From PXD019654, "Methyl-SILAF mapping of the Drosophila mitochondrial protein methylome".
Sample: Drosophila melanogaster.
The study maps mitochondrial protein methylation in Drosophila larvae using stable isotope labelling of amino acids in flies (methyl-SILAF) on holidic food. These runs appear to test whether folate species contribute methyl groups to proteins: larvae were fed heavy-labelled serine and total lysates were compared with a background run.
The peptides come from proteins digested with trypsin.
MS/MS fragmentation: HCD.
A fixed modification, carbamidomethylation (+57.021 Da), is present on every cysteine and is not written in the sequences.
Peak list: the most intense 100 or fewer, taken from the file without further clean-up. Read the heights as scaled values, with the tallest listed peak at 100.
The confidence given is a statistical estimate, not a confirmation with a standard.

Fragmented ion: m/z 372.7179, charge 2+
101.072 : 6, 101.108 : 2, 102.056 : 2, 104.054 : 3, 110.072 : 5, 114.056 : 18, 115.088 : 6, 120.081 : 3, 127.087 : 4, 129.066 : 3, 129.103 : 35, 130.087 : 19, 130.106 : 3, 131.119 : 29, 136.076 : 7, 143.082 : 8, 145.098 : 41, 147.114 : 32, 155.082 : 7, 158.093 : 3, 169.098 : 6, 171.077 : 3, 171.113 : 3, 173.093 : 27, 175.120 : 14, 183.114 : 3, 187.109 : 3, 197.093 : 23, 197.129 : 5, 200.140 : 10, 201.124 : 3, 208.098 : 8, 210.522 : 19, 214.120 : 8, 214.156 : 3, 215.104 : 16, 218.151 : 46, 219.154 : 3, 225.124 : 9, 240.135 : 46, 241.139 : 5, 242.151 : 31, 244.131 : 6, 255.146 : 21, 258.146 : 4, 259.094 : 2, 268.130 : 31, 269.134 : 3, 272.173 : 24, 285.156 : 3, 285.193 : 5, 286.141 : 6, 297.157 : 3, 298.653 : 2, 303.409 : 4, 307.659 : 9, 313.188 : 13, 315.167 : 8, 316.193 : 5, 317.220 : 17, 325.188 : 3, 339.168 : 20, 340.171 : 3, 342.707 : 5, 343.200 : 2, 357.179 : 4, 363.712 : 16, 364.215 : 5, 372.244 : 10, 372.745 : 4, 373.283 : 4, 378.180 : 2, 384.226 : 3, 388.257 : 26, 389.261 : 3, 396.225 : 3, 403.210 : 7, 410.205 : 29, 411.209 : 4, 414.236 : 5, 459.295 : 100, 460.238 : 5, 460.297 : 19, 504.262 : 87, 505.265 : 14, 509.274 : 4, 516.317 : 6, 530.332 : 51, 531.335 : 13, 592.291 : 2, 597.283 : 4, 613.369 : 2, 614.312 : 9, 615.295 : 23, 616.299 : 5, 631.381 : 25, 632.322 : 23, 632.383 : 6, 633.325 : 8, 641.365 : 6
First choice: [Acetyl]-ATAAAVAK
Assignment confidence: very high
Other candidates: -
Modified residues: acetylation on the N-terminus
Molecular formula: C32H57N9O11
Precursor error: +4.7 ppm
Share of listed intensity explained: 61%
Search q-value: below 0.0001
Residues whose order the peaks leave open: none
Explained peaks:
y1 147.114
y2 218.151
y3 317.220
y4 388.257
y5 459.295
y6 530.332
y7 631.381
y7++ 316.193
b1 114.056
b2 215.104
b3 286.141
b4 357.179
y1-H2O 129.103
y1-NH3 130.087
y2-H2O 200.140
y2-NH3 201.124
y7-H2O 613.369
b2-H2O 197.093
b3-H2O 268.130
b4-H2O 339.168
b5-H2O 410.205
b6-H2O 509.274
a2 187.109
a3 258.146
p-H2O++ 363.712
int(AA-CO) 115.088
int(AA) 143.082
int(TA-CO) 145.098
int(TA-H2O) 155.082
int(AV) 171.113
int(TA) 173.093
int(AAA) 214.120
int(AAV) 242.151
int(TAA) 244.131
int(AAAV) 313.188
int(TAAA) 315.167
Imm-K 101.108
y1-H2O 13C 130.106
y2 13C 219.154
b3-H2O 13C 269.134
b4-H2O 13C 340.171
p-H2O++ 13C 364.215
y4 13C 389.261
b5-H2O 13C 411.209
y5 13C 460.297
y6 13C 531.335
y7 13C 632.383